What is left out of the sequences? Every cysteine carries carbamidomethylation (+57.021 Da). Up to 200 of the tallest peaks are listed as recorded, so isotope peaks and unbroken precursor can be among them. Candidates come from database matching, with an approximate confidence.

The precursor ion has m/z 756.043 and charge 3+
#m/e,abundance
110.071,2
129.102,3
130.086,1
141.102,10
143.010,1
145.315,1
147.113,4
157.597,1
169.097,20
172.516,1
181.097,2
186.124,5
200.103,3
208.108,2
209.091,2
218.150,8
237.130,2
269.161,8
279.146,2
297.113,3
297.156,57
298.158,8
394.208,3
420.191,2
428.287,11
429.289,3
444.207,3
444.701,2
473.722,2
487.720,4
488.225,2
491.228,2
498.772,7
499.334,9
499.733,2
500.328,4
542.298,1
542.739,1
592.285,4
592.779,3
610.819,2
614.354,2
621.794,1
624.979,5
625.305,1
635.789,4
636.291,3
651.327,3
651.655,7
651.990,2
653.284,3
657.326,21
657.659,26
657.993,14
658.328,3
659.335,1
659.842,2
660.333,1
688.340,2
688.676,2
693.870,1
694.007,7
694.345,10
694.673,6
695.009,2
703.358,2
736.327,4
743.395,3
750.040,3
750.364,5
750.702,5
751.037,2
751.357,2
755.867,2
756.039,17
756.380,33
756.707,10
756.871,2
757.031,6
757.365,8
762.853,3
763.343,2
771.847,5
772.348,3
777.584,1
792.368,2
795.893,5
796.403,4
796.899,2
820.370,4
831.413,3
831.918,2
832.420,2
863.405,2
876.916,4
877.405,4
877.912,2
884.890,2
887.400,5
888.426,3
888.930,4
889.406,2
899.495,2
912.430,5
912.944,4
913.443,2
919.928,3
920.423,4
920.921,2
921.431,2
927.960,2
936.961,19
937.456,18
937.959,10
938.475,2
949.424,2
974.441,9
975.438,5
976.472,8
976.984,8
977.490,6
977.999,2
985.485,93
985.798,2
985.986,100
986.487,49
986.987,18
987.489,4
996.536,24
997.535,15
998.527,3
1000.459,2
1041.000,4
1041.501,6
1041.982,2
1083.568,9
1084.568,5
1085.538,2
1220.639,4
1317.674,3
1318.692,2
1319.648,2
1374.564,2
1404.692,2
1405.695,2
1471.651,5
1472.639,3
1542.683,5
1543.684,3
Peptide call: PAQPPNAGESPHSPGVEDAPIAK [near certain]
Mods: none; Chemical formula: C98H152N28O34; Monoisotopic mass: 2265.1026 Da; Cleavages seen: 16 of 22; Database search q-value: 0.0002; Protein: LIM domain and actin-binding protein 1 (Lima1, Q9ERG0); Residues: 476-498; Organism: Mus musculus; Observed mass: 2265.107 Da; Stretches of unproven order: P1-A2, G8-S10, G15-V16, D18-A19, P20-I21
Peak labels:
ion	m/z
imm. H	110.071
y1-H2O	129.102
y1-NH3	130.086
a2	141.102
y1	147.113
b2	169.097
int AQ	200.103
y2	218.150
a3	269.161
b3-H2O	279.146
b3	297.156
b3 isotope	298.158
b4	394.208
y4	428.287
y4 isotope	429.289
y10++	498.772
b12++	592.285
y12++	610.819
y6	614.354
b13++	635.789
b13++ isotope	636.291
y20+++	657.326
y20+++ isotope	657.659
y20+++ 2nd isotope	657.993
y20+++ 3rd isotope	658.328
y14-NH3++	694.345
y7	743.395
prec-H2O+++	750.040
prec-NH3+++	750.364
prec-NH3+++ isotope	750.702
prec-NH3+++ 2nd isotope	751.037
prec+++	756.039
prec+++ isotope	756.380
y16++	795.893
y17++	831.413
y17++ isotope	831.918
y17++ 2nd isotope	832.420
y18++	888.426
y18++ isotope	888.930
y9	899.495
b19++	919.928
b19++ isotope	920.423
b19++ 2nd isotope	920.921
y19-H2O++	927.960
y19++	936.961
y19++ isotope	937.456
y19++ 2nd isotope	937.959
y20-H2O++	976.472
y20++	985.485
y20++ isotope	985.986
y20++ 2nd isotope	986.487
y20++ 3rd isotope	986.987
y10	996.536
y10 isotope	997.535
y21-NH3++	1041.000
y21-NH3++ isotope	1041.501
y11	1083.568
y11 isotope	1084.568
y12	1220.639
y13	1317.674

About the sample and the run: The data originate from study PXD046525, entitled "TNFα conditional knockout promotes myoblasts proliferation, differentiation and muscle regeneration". Organism(s): Mus musculus. Digest: trypsin. Tandem mass spectra were obtained on Orbitrap Exploris 480 by means of HCD fragmentation.